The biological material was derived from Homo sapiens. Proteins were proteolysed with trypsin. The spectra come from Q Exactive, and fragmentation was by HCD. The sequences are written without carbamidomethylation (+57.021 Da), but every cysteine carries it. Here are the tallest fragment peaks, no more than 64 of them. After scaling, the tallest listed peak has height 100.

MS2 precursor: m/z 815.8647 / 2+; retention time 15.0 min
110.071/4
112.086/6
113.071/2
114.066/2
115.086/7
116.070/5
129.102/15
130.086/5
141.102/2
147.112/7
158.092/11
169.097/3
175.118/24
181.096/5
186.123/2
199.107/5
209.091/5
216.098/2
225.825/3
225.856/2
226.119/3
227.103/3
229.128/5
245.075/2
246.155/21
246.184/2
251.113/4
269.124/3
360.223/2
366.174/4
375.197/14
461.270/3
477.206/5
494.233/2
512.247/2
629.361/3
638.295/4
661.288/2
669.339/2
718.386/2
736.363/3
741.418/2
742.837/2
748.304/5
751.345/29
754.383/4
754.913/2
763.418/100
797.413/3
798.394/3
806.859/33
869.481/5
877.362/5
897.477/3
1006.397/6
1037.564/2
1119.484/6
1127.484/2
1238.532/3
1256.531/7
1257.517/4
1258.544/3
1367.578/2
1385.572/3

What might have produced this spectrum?
EPERIEESGNDEAR (very high)

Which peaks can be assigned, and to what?
112.086 Imm-R-NH3, 158.092 y1-NH3, 175.118 y1, 199.107 a2, 209.091 b2-H2O, 227.103 b2, 229.128 y2-NH3, 245.075 internal DE, 246.155 y2, 375.197 y3, 477.206 b8-NH3²⁺, 494.233 b4-H2O, 512.247 b4, 638.295 y11²⁺, 661.288 y6, 736.363 b6-H2O, 742.837 y13-NH3²⁺, 751.345 y13²⁺, 806.859 parent-H2O²⁺, 877.362 y8, 1006.397 y9, 1119.484 y10, 1238.532 b11-H2O, 1256.531 b11, 1258.544 y11-NH3, 1367.578 b12-H2O, 1385.572 b12

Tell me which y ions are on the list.
y1, y2, y3, y6, y8, y9, y10, y11 and y13.